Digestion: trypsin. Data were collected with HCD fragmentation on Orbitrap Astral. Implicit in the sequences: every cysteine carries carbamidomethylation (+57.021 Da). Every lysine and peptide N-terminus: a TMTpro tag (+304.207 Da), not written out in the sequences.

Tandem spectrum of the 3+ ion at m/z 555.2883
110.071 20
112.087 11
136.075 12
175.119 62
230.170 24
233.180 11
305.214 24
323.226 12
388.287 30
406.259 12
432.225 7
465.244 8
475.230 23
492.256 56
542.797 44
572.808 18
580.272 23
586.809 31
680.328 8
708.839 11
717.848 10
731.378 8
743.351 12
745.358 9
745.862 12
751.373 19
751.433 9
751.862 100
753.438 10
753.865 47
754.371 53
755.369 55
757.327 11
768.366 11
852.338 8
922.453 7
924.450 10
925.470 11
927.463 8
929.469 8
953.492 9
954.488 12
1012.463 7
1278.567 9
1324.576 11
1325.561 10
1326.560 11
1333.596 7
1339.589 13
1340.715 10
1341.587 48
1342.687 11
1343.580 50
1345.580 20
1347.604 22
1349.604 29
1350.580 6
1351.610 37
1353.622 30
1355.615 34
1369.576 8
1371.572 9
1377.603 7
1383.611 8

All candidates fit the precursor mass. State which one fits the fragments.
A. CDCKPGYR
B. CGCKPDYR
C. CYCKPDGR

CDCKPGYR, choice A. Count the b and y ions that match: 6 for A, 2 for B and 2 for C.

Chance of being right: 98%
Fragment ions: [(175.119, "y1"), (492.256, "y4"), (542.797, "y6++"), (465.244, "b1"), (580.272, "b2"), (586.809, "b4++"), (475.230, "y4-NH3"), (112.087, "R-NH3 immonium"), (136.075, "Y immonium"), (305.214, "intact tag")]